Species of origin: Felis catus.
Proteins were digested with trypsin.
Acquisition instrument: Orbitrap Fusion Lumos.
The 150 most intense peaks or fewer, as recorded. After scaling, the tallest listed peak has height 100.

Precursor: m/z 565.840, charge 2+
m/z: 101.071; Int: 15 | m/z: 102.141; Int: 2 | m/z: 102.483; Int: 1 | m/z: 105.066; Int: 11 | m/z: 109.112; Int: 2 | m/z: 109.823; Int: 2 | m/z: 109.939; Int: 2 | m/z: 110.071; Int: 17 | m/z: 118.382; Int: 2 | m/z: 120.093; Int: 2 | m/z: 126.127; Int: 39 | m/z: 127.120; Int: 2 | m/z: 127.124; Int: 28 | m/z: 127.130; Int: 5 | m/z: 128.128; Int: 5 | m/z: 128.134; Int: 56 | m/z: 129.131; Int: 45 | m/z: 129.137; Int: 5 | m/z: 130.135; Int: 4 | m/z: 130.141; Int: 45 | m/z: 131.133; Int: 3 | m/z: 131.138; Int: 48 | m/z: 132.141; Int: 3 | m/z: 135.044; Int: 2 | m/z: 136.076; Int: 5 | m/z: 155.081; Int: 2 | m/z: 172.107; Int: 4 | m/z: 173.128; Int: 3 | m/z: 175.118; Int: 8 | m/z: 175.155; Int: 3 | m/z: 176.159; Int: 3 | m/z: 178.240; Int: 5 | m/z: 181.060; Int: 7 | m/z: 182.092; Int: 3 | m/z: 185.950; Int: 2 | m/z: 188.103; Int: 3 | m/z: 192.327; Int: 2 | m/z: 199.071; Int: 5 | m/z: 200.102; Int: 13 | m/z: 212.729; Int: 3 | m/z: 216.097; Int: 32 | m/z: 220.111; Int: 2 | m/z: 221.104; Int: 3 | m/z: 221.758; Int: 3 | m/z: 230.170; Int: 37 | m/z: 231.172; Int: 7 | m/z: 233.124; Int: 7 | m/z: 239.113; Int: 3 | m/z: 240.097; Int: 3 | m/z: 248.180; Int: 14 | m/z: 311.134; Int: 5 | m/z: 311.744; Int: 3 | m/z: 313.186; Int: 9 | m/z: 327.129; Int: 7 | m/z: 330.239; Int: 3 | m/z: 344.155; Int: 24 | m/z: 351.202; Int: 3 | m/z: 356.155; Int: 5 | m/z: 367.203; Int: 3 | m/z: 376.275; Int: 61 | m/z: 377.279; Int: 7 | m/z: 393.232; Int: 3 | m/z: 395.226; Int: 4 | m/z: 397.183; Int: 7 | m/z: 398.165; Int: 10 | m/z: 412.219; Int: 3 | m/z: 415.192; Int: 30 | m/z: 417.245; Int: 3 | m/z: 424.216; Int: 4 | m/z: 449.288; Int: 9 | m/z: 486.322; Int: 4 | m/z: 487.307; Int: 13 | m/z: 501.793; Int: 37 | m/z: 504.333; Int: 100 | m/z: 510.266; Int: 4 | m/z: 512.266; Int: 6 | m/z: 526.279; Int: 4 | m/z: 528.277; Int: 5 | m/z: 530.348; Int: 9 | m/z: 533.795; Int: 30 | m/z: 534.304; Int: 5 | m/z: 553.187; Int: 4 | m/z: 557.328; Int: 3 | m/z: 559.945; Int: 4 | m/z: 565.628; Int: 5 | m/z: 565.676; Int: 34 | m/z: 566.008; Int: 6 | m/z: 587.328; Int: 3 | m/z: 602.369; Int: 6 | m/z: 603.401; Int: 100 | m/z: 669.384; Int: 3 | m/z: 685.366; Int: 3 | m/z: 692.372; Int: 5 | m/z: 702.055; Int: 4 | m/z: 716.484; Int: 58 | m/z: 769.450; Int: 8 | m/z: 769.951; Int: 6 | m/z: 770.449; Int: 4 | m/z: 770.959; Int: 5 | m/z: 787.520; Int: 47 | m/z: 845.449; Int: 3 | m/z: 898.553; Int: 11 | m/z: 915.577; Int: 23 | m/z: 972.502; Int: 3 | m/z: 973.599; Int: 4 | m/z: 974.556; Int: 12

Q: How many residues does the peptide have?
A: 8 residues.

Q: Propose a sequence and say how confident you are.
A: SQQALVQK[TMT6plex]
Posterior probability: 99%

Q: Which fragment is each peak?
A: 504.333 = y(2), 603.401 = y(3), 376.275 = y(1), 716.484 = y(4), 128.134 = tag reporter, 131.138 = tag reporter, 787.520 = y(5), 130.141 = tag reporter, 129.131 = tag reporter, 126.127 = tag reporter, 230.170 = tag ion, 216.097 = b(2), 415.192 = b(4), 127.124 = tag reporter, 344.155 = b(3), 915.577 = y(6), 101.071 = immonium Q, 487.307 = y(2)-NH3, 200.102 = QA internal, 898.553 = y(6)-NH3, 398.165 = b(4)-NH3, 313.186 = QAL internal, 397.183 = b(4)-H2O, 327.129 = b(3)-NH3, 231.172 = tag ion iso1, 377.279 = y(1) iso1, 199.071 = b(2)-NH3, 528.277 = b(5), 129.137 = tag reporter, 127.130 = tag reporter, 128.128 = tag reporter, 510.266 = b(5)-H2O, 486.322 = y(2)-H2O, 172.107 = QA-CO internal, 130.135 = tag reporter, 131.133 = tag reporter, 557.328 = parent-NH3²⁺, 132.141 = tag reporter iso1, 188.103 = a(2), 127.120 = tag reporter